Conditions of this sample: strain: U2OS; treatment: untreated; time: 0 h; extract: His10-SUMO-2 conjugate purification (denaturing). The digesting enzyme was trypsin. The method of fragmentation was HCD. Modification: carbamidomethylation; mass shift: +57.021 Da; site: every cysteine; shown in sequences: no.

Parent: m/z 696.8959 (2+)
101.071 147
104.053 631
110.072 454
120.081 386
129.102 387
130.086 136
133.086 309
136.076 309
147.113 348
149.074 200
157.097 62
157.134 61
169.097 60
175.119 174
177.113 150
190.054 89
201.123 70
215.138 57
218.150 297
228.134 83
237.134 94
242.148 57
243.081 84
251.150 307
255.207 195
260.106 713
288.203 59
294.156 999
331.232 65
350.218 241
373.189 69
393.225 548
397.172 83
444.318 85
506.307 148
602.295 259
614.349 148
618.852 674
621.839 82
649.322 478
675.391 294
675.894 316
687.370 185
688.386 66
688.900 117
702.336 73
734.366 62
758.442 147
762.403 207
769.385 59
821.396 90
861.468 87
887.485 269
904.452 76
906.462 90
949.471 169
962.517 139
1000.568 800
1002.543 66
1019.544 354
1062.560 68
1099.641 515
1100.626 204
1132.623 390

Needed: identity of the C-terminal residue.
Lysine (K)

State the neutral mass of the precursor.
Evaluating 2 × (m/z − 1.00728) gives 1391.777 Da.

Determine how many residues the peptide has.
Residues: 12.

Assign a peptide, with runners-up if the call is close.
{"[Carbamyl]-IHVLEAQDLIAK": 0.99}

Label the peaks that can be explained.
147.11 -> y1; 218.15 -> y2; 331.23 -> y3; 444.32 -> y4; 758.44 -> y7; 887.49 -> y8; 1000.57 -> y9; 1099.64 -> y10; 618.85 -> y11(2+); 157.10 -> b1; 294.16 -> b2; 393.23 -> b3; 506.31 -> b4; 949.47 -> b8; 1062.56 -> b9; 130.09 -> y1-NH3; 201.12 -> y2-NH3; 129.10 -> a1; 688.39 -> precursor-NH3(2+); 237.13 -> HV internal; 350.22 -> HVL internal; 101.07 -> imm Q; 110.07 -> imm H

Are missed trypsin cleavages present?
There are none.

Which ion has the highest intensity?
What appears at m/z 294.156 is b2, namely the first 2 residues (IH), charge 1+.